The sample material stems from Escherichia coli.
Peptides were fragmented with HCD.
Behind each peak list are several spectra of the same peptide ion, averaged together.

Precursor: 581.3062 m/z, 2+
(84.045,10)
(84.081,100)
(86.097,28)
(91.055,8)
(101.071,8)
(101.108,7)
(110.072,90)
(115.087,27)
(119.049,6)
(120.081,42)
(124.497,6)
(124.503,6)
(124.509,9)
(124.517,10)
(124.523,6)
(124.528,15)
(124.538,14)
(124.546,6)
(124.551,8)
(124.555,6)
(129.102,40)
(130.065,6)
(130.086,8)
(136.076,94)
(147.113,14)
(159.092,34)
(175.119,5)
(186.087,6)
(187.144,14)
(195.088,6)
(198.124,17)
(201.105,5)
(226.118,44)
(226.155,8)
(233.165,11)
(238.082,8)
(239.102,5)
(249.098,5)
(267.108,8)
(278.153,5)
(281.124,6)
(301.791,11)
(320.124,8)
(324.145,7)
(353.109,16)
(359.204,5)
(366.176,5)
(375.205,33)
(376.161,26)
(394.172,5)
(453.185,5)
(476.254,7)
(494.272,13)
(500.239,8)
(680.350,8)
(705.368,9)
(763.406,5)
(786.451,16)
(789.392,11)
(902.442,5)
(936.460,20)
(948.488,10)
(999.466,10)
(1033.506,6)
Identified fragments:
84.081  immonium K-NH3
86.097  immonium L/I
101.108  a1
110.072  immonium H
120.081  immonium F
136.076  immonium Y
226.155  b2
239.102  y2
375.205  int. NLF
376.161  y3
786.451  b7
936.460  y8
1033.506  y9
Interpretation: KPSNLFVHGY
Confidence: 0.90
Monoisotopic mass: 1160.5978 Da; Matched intensity: 47%; Cleavages seen: 4 of 9; Protein match: Methionine--tRNA ligase (metG, P00959); Residues: 317-326; Stretches of unproven order: S3-V7, G9-Y10